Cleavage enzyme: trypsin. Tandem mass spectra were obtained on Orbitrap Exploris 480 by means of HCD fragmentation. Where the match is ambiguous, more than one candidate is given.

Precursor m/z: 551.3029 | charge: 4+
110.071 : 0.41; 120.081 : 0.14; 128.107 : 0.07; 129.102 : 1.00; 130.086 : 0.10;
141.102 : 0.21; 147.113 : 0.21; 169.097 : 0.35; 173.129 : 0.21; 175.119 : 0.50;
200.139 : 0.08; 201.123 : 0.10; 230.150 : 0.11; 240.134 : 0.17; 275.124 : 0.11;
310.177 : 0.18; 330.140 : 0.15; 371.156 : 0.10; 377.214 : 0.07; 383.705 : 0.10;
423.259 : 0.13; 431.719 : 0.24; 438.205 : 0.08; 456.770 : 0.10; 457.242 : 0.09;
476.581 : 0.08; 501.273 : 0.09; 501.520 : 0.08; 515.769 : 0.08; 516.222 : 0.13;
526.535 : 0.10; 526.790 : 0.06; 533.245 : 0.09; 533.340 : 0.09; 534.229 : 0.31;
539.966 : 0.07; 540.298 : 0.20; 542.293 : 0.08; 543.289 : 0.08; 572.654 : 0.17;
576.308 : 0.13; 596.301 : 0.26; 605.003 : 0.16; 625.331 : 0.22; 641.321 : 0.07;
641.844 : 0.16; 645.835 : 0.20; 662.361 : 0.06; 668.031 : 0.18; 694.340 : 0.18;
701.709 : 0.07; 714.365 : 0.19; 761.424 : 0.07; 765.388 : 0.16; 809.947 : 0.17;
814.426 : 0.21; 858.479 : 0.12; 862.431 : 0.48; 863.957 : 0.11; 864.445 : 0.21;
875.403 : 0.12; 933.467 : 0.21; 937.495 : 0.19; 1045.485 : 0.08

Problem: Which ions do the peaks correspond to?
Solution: 147.113: y1 +K, 596.301: y11 2+, 645.835: y12 2+ +V, 714.365: y13 2+ +H, 476.581: y13 3+, 814.426: y15 2+ +TV, 543.289: y15 3+, 863.957: y16 2+ +V, 576.308: y16 3+, 937.495: y17 2+ +F, 625.331: y17 3+, 668.031: y18 3+ +K, 501.273: y18 4+, 701.709: y19 3+ +T, 526.535: y19 4+, 201.123: b2 +VT, 456.770: b8 2+, 129.102: y1-H2O, 130.086: y1-NH3, 173.129: a2, 110.071: imm. H, 120.081: imm. F, 501.520: y18 4+ 13C, 526.790: y19 4+ 13C

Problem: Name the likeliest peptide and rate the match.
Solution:
* VTKFVTVHVTGGRTEDEAKK - 0.99